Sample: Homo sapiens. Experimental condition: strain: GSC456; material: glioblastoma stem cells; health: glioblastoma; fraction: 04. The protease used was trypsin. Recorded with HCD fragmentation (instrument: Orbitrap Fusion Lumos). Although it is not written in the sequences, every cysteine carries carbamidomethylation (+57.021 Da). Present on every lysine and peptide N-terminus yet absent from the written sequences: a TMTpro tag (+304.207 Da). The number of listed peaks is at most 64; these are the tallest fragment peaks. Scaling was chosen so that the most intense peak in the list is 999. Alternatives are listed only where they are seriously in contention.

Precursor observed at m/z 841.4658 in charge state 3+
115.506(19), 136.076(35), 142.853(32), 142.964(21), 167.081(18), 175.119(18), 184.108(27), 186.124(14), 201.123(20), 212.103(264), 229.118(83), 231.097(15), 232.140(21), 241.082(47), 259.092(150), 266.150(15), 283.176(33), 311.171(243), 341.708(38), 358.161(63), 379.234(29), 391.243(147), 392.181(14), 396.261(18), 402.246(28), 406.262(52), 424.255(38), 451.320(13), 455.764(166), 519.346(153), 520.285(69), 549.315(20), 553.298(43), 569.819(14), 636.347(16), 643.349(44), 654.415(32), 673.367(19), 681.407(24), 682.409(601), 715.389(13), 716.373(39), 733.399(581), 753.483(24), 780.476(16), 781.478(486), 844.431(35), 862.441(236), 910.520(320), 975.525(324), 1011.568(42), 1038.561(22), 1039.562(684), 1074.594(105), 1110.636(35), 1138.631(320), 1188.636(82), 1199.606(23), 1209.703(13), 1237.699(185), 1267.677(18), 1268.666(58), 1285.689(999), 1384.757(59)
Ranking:
1. TLYVEEVVPNVIEPSFGLGR (99%)
Elemental formula: C110[13C]7H185N25[15N]2O34
Monoisotopic mass: 2521.3753 Da
Bonds covered: 18 of 19
From protein: Glycine--tRNA ligase (GARS1, P41250)
Neutral mass: 2521.376 Da
Order not shown by the fragments: G17-L18
Fragment matches:
1285.689 y12
1039.562 b6
682.409 b3
733.399 y7
781.478 b4
975.525 y9
1138.631 b7
910.520 b5
212.103 int PN
311.171 int VPN
862.441 y8
1237.699 b8
519.346 b2
259.092 int EE
1074.594 y10
229.118 int VE
1188.636 y11
358.161 int VEE
1384.757 y13
1268.666 y12-NH3
406.262 b1
241.082 int EE-H2O
643.349 y12(2+)
553.298 int PNVIE
1011.568 a6
716.373 y7-NH3
424.255 int PNVI
844.431 y8-H2O
136.076 immonium Y
1110.636 a7
654.415 a3
402.246 y4
184.108 int PN-CO
753.483 a4
232.140 y2
201.123 int VE-CO
549.315 y5
175.119 y1
1267.677 y12-H2O
636.347 y6
231.097 int EE-CO
392.181 int YVE
715.389 y7-H2O
1209.703 a8